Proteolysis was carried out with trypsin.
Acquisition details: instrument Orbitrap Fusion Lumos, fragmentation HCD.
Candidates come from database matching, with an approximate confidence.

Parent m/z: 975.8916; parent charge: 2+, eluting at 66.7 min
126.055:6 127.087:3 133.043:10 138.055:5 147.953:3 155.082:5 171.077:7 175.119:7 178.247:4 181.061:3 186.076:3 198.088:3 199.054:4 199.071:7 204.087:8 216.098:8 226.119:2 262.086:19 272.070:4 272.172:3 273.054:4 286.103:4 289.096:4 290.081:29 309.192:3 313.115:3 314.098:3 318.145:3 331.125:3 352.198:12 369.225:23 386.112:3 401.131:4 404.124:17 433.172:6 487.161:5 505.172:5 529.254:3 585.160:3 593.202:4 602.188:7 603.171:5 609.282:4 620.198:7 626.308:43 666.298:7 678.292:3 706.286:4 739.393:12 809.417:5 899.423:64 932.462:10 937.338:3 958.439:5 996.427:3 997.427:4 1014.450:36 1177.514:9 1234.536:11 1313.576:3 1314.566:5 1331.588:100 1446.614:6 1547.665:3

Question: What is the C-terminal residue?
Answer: That is arginine (R).

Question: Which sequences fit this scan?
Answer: C[+57.0215]ENTDPGYN[+0.9840]C[+57.0215]LPC[+57.0215]PPR (confidence 99%)

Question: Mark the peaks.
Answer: 127.087 is internal PG-CO, 133.043 is a1+, 155.082 is internal PG, 175.119 is y1+, 198.088 is internal NT-H2O, 216.098 is internal NT, 262.086 is a2+, 272.070 is b2-H2O+, 272.172 is y2+, 290.081 is b2+, 313.115 is internal NTD-H2O, 318.145 is internal PGY, 331.125 is internal NTD, 352.198 is y3-NH3+, 369.225 is y3+, 386.112 is b3-H2O+, 404.124 is b3+, 433.172 is internal DPGY, 487.161 is b4-H2O+, 505.172 is b4+, 529.254 is y4+, 593.202 is internal PGYN[+0.9840]C[+57.0215], 602.188 is b5-H2O+, 603.171 is b5-NH3+, 609.282 is y5-NH3+, 620.198 is b5+, 626.308 is y5+, 666.298 is y11++, 706.286 is internal PGYN[+0.9840]C[+57.0215]L, 739.393 is y6+, 899.423 is y7+, 937.338 is b8+, 997.427 is y8-NH3+, 1014.450 is y8+, 1177.514 is y9+, 1234.536 is y10+, 1314.566 is y11-NH3+, 1331.588 is y11+, 1446.614 is y12+, 1547.665 is y13+

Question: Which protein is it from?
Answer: Thrombospondin-1 (THBS1, P07996), residues 608 to 623.

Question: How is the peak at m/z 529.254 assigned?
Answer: m/z 529.254 is y4+: the last 4 residues (CPPR), charge 1+.